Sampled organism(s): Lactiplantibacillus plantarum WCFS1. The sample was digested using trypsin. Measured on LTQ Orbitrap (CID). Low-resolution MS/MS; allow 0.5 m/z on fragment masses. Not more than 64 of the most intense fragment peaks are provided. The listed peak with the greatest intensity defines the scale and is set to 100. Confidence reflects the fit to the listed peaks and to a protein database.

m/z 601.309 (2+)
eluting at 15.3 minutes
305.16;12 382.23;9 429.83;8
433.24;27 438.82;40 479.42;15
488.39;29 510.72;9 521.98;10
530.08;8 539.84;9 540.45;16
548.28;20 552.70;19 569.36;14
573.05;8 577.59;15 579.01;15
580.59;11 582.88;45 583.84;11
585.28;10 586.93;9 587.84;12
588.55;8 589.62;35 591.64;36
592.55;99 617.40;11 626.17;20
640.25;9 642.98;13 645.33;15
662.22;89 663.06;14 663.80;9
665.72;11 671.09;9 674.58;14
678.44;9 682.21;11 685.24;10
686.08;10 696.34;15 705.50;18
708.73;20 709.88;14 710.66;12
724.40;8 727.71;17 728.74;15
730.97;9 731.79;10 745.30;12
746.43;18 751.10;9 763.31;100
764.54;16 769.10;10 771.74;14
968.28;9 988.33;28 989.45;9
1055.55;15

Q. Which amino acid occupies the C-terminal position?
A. The residue is lysine (K).

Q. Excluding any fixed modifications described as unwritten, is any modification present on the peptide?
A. Yes, list cyclisation to pyroglutamate on the N-terminus.

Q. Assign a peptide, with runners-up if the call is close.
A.
1) [-17.0265]-QDVLTNDKASK: 0.99

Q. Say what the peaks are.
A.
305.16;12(y3) 382.23;9(y7^2) 429.83;8(y8-H2O^2)
433.24;27(y4) 438.82;40(y8^2) 479.42;15(?)
488.39;29(y9^2) 510.72;9(?) 521.98;10(?)
530.08;8(y5-H2O) 539.84;9(?) 540.45;16(?)
548.28;20(y5) 552.70;19(?) 569.36;14(?)
573.05;8(?) 577.59;15(?) 579.01;15(?)
580.59;11(?) 582.88;45(?) 583.84;11(?)
585.28;10(?) 586.93;9(?) 587.84;12(?)
588.55;8(?) 589.62;35(?) 591.64;36(?)
592.55;99(precursor-H2O^2) 617.40;11(?) 626.17;20(?)
640.25;9(?) 642.98;13(?) 645.33;15(?)
662.22;89(y6) 663.06;14(y6 iso1) 663.80;9(?)
665.72;11(?) 671.09;9(?) 674.58;14(?)
678.44;9(?) 682.21;11(?) 685.24;10(?)
686.08;10(?) 696.34;15(?) 705.50;18(?)
708.73;20(?) 709.88;14(?) 710.66;12(?)
724.40;8(?) 727.71;17(?) 728.74;15(?)
730.97;9(?) 731.79;10(?) 745.30;12(?)
746.43;18(?) 751.10;9(?) 763.31;100(y7)
764.54;16(?) 769.10;10(?) 771.74;14(?)
968.28;9(b9) 988.33;28(?) 989.45;9(?)
1055.55;15(b10)

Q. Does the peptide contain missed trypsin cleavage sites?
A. Yes, 1; the enzyme did not cut after K8.

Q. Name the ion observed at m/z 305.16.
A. Peak m/z 305.16 -> y3: the last 3 residues (ASK), charge 1+.

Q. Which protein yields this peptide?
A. Glutamine ABC transporter, substrate binding protein (glnH1, F9UM85), residues 33 to 43.

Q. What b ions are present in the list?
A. b9 and b10.